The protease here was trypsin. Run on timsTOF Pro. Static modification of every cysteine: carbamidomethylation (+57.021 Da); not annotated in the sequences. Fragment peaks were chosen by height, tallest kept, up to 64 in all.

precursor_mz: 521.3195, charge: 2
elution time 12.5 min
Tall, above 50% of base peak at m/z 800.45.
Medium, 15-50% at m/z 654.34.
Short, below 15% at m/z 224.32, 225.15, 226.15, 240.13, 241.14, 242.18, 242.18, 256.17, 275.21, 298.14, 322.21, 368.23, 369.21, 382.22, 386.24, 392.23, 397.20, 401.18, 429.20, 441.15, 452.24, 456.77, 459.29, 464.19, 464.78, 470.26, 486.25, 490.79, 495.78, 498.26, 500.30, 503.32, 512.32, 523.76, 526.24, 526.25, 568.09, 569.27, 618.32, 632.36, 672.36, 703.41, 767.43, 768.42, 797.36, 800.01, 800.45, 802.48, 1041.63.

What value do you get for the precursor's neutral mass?
1040.624 Da. Working: subtract the proton mass 1.00728 from the m/z, then multiply by 2.

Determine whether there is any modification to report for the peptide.
No modifications to list.

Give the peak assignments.
* 275.21 = y2 +KK
* 503.32 = y4 +VE
* 632.36 = y5 +E
* 703.41 = y6 +A
* 800.45 = y7 +P
* 464.78 = y8^2 +K
* 242.18 = b2 +LK
* 767.43 = b7
* 386.24 = y3-H2O
* 322.21 = b3-NH3
* 512.32 = prec-H2O^2
* 1041.63 = prec
* 298.14 = int. PAE
* 397.20 = int. PAEV
* 429.20 = int. AEVE
* 486.25 = int. EVEK
* 654.34 = int. PAEVEK

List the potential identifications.
LKPAEVEKK
Confidence in the match: high, 99%

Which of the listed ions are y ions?
y2, y4, y5, y6, y7 and y8.